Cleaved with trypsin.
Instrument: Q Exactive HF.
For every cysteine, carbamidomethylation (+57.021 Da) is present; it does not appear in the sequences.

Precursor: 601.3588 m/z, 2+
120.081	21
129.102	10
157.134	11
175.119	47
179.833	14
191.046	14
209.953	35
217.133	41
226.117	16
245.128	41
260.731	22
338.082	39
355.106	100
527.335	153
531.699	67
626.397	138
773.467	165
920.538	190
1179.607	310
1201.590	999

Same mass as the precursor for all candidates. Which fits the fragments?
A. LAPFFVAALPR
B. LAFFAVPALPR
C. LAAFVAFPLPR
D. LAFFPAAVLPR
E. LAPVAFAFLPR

The answer is A.

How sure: 0.99
Peak identities:
175.119 y1+
527.335 y5+
626.397 y6+
773.467 y7+
920.538 y8+
157.134 a2+
120.081 immonium F